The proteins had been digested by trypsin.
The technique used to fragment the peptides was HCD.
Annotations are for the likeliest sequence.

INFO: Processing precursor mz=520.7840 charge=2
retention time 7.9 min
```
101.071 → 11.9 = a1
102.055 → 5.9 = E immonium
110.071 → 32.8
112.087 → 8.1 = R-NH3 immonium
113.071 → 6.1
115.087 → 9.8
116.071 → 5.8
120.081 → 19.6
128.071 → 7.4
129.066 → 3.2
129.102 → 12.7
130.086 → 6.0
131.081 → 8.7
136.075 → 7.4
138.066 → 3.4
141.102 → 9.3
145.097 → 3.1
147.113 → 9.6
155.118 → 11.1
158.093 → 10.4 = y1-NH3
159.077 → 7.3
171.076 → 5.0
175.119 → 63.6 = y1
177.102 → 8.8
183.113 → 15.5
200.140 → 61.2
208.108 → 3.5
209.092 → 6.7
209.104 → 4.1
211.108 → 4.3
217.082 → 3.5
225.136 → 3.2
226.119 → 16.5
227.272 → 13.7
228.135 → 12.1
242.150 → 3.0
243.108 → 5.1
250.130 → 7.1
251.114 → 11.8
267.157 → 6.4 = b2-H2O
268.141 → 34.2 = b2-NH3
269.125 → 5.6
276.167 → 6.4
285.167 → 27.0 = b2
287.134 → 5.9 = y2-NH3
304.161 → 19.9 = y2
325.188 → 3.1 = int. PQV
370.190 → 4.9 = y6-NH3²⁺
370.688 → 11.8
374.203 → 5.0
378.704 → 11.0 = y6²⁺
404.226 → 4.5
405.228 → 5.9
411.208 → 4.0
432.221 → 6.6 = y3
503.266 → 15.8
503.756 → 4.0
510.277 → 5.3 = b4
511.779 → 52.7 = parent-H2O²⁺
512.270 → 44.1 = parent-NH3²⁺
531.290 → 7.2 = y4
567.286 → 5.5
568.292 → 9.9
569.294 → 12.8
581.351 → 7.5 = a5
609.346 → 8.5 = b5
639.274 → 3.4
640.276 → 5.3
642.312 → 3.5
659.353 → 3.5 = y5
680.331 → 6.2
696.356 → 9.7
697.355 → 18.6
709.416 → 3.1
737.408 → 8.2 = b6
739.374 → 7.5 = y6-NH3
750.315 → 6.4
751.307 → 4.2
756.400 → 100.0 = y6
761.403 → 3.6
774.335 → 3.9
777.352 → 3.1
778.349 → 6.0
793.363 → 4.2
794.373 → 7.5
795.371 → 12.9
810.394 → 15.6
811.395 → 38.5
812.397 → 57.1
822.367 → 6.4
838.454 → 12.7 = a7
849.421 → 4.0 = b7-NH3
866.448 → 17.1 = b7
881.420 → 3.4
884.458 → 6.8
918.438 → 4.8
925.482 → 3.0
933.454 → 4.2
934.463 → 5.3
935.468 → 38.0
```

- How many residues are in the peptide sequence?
  It contains 8 residues.

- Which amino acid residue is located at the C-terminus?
  R (arginine).

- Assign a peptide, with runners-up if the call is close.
  QRPQVQER - 99%

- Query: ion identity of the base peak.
  The ion observed at m/z 756.400 is y6. It represents the last 6 residues (PQVQER), charge 1+.

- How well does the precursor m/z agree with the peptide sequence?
  m/z calculated: 520.7834. Resulting error: +1.1 ppm.